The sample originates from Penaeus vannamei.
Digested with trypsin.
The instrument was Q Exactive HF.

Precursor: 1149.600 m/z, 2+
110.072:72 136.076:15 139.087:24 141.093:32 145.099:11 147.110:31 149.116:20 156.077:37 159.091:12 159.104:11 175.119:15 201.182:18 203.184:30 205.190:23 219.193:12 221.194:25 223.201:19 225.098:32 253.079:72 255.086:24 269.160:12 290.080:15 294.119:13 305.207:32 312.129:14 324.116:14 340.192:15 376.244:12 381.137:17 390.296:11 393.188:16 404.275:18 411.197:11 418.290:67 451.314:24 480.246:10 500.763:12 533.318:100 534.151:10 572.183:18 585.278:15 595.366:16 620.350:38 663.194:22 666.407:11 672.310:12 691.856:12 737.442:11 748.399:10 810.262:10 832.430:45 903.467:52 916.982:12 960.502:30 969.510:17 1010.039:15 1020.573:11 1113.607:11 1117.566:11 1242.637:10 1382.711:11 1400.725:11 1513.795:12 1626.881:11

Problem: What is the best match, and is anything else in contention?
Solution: (itraq8)-IDSPDAPLEGTIISHSVWG (very strong, 99%)

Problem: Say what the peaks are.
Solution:
m/z 585.28: y5
m/z 672.31: y6
m/z 418.29: b1
m/z 533.32: b2
m/z 620.35: b3
m/z 832.43: b5
m/z 903.47: b6
m/z 1113.61: b8
m/z 1242.64: b9
m/z 1400.73: b11
m/z 1513.80: b12
m/z 1626.88: b13
m/z 969.51: b16++
m/z 1382.71: b11-H2O
m/z 916.98: b15-H2O++
m/z 960.50: b16-H2O++
m/z 1010.04: b17-H2O++
m/z 390.30: a1
m/z 225.10: int. SH
m/z 294.12: int. SHS-H2O
m/z 312.13: int. SHS
m/z 411.20: int. SHSV
m/z 110.07: immonium H
m/z 159.09: immonium W

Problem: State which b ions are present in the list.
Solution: b1, b2, b3, b5, b6, b8, b9, b11, b12, b13 and b16.

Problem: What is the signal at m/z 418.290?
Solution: The peak at m/z 418.290 is assigned to b1, which represents the first residue (I), charge 1+.

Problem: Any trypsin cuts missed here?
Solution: No missed sites.